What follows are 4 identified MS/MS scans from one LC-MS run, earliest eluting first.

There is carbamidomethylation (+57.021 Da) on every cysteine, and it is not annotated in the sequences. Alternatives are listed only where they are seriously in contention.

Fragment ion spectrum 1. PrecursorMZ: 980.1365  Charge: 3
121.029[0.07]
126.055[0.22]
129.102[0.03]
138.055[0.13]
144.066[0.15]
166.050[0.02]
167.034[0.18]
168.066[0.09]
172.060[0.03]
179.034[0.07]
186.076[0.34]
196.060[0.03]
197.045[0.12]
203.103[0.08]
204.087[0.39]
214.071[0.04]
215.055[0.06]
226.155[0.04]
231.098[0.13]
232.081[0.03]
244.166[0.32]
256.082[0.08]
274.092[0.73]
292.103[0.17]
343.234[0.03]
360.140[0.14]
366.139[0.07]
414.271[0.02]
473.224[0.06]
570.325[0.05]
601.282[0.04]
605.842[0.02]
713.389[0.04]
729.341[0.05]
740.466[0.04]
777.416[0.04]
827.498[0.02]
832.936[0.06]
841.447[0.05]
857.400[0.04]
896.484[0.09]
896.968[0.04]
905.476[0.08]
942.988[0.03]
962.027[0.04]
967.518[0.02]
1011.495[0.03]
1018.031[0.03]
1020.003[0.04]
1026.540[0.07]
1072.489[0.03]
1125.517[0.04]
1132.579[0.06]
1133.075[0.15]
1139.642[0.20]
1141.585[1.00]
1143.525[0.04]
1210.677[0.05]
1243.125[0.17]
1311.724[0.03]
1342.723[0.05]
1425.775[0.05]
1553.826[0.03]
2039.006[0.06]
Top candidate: TEELQQQNTAPTNSPTKAVPK and O-linked sugar of composition HexNAc1Hex1NeuAc1 (+656.228 Da), position not fixed by the fragments [90%]
Fragment ions:
129.102	y1-H2O
138.055	oxonium HexNAc fragment
144.066	oxonium HexNAc fragment
168.066	oxonium HexNAc-2H2O
186.076	oxonium HexNAc-H2O
203.103	a2
204.087	oxonium HexNAc
226.155	y2-H2O
231.098	b2
244.166	y2
274.092	oxonium NeuAc-H2O
292.103	oxonium NeuAc
343.234	y3
360.140	b3
366.139	oxonium HexHexNAc
414.271	y4
473.224	b4
570.325	y11 2+
601.282	b5
605.842	y12 2+
713.389	y14 2+
729.341	b6
740.466	y7
777.416	y15 2+
827.498	y8
832.936	y16-NH3 2+
841.447	y16 2+
857.400	b7
896.968	y17-NH3 2+
905.476	y17 2+
962.027	y18 2+
1011.495	b19-NH3 2+
1018.031	y19-NH3 2+
1020.003	b19 2+
1026.540	y19 2+
1072.489	b9
1125.517	b10-H2O
1139.642	y11
1141.585	Y0 2+
1143.525	b10
1210.677	y12
1243.125	Y1 2+
1311.724	y13
1425.775	y14
1553.826	y15
2039.006	b19

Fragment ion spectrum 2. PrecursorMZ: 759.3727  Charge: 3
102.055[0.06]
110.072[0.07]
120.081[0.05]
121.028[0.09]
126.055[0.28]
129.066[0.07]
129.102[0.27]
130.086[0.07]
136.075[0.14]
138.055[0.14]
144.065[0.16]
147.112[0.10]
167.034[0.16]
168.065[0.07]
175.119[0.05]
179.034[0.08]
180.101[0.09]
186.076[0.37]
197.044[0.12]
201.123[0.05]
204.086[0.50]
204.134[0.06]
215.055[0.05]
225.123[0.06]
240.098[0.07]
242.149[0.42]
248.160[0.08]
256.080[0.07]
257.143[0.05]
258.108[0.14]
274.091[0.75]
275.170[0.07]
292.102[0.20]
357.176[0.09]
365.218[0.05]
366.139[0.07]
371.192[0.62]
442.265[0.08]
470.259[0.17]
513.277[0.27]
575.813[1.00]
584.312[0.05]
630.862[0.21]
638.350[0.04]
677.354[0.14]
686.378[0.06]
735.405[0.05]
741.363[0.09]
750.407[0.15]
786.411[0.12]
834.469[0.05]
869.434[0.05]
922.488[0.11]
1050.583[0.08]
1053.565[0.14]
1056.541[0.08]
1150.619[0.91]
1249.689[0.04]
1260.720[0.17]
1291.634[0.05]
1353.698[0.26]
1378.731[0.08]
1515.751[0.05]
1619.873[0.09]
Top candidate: IQEVPPAVTTAPPGSR + O-linked sugar of composition HexNAc1Hex1NeuAc1 (+656.228 Da) (site open) [90%]
Fragment ions:
102.055	imm. E
138.055	oxonium HexNAc fragment
144.065	oxonium HexNAc fragment
168.065	oxonium HexNAc-2H2O
175.119	y1
186.076	oxonium HexNAc-H2O
201.123	VT internal
204.086	oxonium HexNAc
225.123	b2-NH3
240.098	QE-H2O internal
242.149	b2
257.143	y5 2+
258.108	QE internal
274.091	oxonium NeuAc-H2O
292.102	oxonium NeuAc
357.176	QEV internal
365.218	VPPA internal
366.139	oxonium HexHexNAc
371.192	b3
442.265	a4
470.259	b4
513.277	y5
575.813	y12 2+
584.312	y6
735.405	b7
786.411	y8
834.469	b8
1053.565	y11
1150.619	y12
1249.689	y13
1378.731	y14
1619.873	Y0

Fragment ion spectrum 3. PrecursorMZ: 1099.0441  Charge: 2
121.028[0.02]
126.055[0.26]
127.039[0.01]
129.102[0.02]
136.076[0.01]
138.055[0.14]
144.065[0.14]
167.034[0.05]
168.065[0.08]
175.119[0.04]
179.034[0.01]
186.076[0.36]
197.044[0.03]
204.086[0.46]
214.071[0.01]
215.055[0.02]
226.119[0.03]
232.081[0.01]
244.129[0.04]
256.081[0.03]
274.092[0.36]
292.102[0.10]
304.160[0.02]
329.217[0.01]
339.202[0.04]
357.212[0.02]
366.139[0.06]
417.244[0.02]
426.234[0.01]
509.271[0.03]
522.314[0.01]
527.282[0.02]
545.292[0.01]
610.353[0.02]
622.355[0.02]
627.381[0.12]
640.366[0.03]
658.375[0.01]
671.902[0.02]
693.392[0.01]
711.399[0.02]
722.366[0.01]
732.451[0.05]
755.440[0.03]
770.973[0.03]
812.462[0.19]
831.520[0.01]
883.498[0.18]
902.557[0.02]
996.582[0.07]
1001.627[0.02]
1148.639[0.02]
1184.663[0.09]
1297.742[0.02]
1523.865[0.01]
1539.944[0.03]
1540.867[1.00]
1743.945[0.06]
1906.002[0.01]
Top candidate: AATLSTLAGQPLLER with O-linked sugar of composition HexNAc1Hex1NeuAc1 (+656.228 Da); the site is not settled [90%]
Fragment ions:
138.055	oxonium HexNAc fragment
144.065	oxonium HexNAc fragment
168.065	oxonium HexNAc-2H2O
175.119	y1
186.076	oxonium HexNAc-H2O
204.086	oxonium HexNAc
226.119	b3-H2O
244.129	b3
274.092	oxonium NeuAc-H2O
292.102	oxonium NeuAc
304.160	y2
329.217	a4
339.202	b4-H2O
357.212	b4
366.139	oxonium HexHexNAc
417.244	y3
426.234	b5-H2O
527.282	b6-H2O
545.292	b6
610.353	y5-NH3
627.381	y5
640.366	b7-H2O
658.375	b7
711.399	b8-H2O
755.440	y6
812.462	y7
883.498	y8
996.582	y9
1184.663	y11
1297.742	y12
1540.867	Y0
1743.945	Y1

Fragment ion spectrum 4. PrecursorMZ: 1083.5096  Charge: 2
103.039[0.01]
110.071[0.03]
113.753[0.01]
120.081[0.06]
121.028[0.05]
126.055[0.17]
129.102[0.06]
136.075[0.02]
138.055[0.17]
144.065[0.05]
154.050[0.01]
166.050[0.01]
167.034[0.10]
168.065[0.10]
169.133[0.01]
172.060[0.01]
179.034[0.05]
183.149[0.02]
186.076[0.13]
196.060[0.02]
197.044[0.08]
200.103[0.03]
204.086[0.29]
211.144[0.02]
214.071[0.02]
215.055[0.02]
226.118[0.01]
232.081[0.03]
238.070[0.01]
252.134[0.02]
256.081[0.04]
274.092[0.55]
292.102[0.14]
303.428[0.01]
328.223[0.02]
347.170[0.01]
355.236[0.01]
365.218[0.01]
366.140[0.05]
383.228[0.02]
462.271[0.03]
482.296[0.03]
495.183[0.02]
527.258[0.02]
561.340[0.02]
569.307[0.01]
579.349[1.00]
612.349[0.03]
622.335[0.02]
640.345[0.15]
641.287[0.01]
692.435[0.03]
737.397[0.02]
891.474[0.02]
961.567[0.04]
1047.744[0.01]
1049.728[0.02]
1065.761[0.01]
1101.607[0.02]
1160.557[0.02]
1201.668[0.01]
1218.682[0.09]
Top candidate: WAPT[+947.3230]ALPPGPLV [90%]
PTMs: O-linked sugar of composition HexNAc1Hex1NeuAc2 on T4
Share of listed intensity explained: 74%
Fragment ions:
138.055	oxonium HexNAc fragment
144.065	oxonium HexNAc fragment
168.065	oxonium HexNAc-2H2O
183.149	LP-CO internal
186.076	oxonium HexNAc-H2O
204.086	oxonium HexNAc
211.144	LP internal
252.134	PPG internal
274.092	oxonium NeuAc-H2O
292.102	oxonium NeuAc
328.223	y3
365.218	LPPG internal
366.140	oxonium HexHexNAc
383.228	PTAL internal
462.271	PPGPL internal
482.296	y5
527.258	b5
579.349	y6
612.349	a6
622.335	b6-H2O
640.345	b6
692.435	y7
737.397	b7
891.474	b9
961.567	y10
1101.607	b11
1218.682	Y0

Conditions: The proteins were cleaved with trypsin. Recorded on Q Exactive HF-X.